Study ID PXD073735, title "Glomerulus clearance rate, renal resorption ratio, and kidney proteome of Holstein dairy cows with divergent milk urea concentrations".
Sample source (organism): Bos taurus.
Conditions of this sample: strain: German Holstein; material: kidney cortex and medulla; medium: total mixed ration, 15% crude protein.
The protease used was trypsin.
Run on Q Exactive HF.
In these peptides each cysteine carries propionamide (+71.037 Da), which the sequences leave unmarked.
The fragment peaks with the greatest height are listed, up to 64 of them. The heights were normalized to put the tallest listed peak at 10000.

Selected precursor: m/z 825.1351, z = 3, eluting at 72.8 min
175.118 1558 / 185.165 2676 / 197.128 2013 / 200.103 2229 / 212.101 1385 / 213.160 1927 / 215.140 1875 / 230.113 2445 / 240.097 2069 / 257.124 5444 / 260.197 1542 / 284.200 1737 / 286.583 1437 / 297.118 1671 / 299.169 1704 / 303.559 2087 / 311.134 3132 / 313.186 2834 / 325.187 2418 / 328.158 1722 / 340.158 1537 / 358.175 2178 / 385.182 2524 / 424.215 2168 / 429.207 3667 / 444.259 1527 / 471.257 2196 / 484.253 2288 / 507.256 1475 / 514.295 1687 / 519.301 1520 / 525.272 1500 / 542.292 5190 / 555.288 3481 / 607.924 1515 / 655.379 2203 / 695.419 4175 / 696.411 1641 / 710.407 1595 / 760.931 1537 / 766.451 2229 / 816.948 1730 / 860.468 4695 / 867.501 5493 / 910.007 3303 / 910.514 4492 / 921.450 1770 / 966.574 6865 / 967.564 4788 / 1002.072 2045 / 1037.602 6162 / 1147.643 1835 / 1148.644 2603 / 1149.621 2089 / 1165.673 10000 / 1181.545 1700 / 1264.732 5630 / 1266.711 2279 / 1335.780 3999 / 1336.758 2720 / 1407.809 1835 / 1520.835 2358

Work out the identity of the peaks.
y11 (1165.673); y9 (966.574); y10 (1037.602); y12 (1264.732); y8 (867.501); internal QQ (257.124); b5 (542.292); y17²⁺ (860.468); y18²⁺ iso1 (910.514); y6 (695.419); y13 (1335.780); internal TQQA (429.207); y18²⁺ (910.007); internal QAI (313.186); internal IV-CO (185.165); y11-NH3 (1148.644); internal AQNA (385.182); internal TQ (230.113); b3-H2O (325.187); y15 (1520.835); internal QA (200.103); y7 (766.451); b6 (655.379); b4 (471.257); y20²⁺ (1002.072); b2-H2O (197.128); internal IV (213.160); b2 (215.140); y11-H2O (1147.643); internal VAQ (299.169); a5 (514.295); y2 (260.197); y15²⁺ (760.931); y10²⁺ (519.301); b5-NH3 (525.272); internal TQ-H2O (212.101)

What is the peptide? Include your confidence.
1. ITQQAIVAQNAAVQAVTAHANILK (0.99)

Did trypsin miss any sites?
No site was missed.

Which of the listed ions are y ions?
y2, y6, y7, y8, y9, y10, y11, y12, y13, y15, y17, y18 and y20.

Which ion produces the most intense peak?
m/z 1165.673 corresponds to y11, i.e. the last 11 residues (QAVTAHANILK), charge 1+.